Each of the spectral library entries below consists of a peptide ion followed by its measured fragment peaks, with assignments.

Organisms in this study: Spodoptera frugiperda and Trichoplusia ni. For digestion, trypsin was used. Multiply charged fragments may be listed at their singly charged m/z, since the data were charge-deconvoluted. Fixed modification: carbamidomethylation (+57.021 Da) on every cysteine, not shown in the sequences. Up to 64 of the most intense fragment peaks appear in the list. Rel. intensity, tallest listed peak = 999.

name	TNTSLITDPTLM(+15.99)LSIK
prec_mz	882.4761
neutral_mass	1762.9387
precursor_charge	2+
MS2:
110.072: 102
120.081: 165
122.072: 71
126.055: 133
129.066: 95
129.102: 161 "y1-H2O"
130.086: 104 "y1-NH3"
136.076: 148
147.113: 196 "y1"
171.076: 145
172.071: 94
175.119: 176
187.144: 91
197.129: 81
199.181: 74
201.123: 106
207.113: 128
215.139: 132
216.098: 999 "b2"
284.161: 280 "int(TSL-H2O)"
294.181: 75
299.135: 150 "b3-H2O"
301.115: 125
302.171: 83 "int(TSL)"
317.146: 247 "b3"
329.182: 146
342.135: 83
347.229: 111 "y3"
368.156: 217
369.137: 71
385.210: 75
404.178: 73 "b4"
454.227: 95
459.225: 93 "int(PTLM(+15.99))"
460.314: 132 "y4"
481.240: 134
482.225: 130
489.267: 71 "a5"
499.248: 322 "b5-H2O"
517.259: 75 "b5"
518.310: 790
543.351: 112 "y5-CH4SO"
561.278: 94
572.311: 114 "int(PTLM(+15.99)L)"
607.349: 128 "y5"
641.339: 83
734.386: 83
788.384: 78
834.400: 172
854.534: 640 "y8-CH4SO"
917.388: 147
918.536: 619 "y8"
969.566: 131 "y9-CH4SO"
1014.436: 97
1033.562: 148 "y9"
1070.610: 398 "y10-CH4SO"
1125.557: 82
1134.608: 346 "y10"
1183.695: 256 "y11-CH4SO"
1207.553: 78
1247.692: 176 "y11"
1337.636: 344
1434.690: 906
1531.742: 268
Estimated confidence: 99%